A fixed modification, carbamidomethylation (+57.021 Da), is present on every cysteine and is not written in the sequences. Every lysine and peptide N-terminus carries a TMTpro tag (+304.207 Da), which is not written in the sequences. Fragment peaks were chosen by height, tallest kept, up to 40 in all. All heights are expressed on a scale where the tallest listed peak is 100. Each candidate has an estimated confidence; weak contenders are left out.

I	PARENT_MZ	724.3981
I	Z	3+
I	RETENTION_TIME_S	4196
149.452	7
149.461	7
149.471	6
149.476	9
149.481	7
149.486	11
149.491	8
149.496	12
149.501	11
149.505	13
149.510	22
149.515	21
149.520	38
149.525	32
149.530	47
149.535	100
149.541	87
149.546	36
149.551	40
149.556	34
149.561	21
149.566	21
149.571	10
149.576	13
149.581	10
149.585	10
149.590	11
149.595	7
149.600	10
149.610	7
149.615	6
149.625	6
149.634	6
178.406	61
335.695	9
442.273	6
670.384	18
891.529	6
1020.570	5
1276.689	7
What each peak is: b3+ 670.384 | b3++ 335.695 | y11+ 1276.689 | b1+ 442.273 | y7+ 891.529 | y8+ 1020.570
Rank 1: HLDPQGAQELLEFTIR
Conf.: more likely than not
Measured neutral mass: 2170.172 Da

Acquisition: Derived from Homo sapiens. The protease here was trypsin. Which instrument and fragmentation? Orbitrap Fusion Lumos and HCD.